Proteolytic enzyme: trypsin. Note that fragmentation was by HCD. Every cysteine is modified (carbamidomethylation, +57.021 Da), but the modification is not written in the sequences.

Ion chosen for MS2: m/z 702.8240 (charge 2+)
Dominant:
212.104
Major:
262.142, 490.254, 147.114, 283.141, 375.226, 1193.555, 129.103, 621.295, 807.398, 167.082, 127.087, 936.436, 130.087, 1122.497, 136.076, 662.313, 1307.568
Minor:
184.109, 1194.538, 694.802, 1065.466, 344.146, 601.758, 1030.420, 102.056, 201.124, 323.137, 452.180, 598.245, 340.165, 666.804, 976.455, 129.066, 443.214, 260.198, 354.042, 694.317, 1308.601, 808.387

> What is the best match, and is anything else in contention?
PNAGEESVMN[Deamidated]LDK
Certainty: 0.99

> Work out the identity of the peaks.
147.114 is y1, 262.142 is y2, 375.226 is y3, 490.254 is y4, 621.295 is y5, 807.398 is y7, 936.436 is y8, 1065.466 is y9, 1122.497 is y10, 1193.555 is y11, 1307.568 is y12, 212.104 is b2, 283.141 is b3, 340.165 is b4, 598.245 is b6, 1030.420 is b10, 129.103 is y1-18, 130.087 is y1-17, 323.137 is b4-17, 452.180 is b5-17, 184.109 is a2, 694.317 is prec-17^2+, 129.066 is internal AG, 344.146 is internal N[Deamidated]LD, 102.056 is immonium E

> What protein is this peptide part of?
Succinate dehydrogenase [ubiquinone] flavoprotein subunit, mitochondrial (SDHA, P31040), residues 486 to 498.

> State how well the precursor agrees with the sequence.
Using the theoretical m/z of 702.8192, one obtains an error of +6.8 ppm.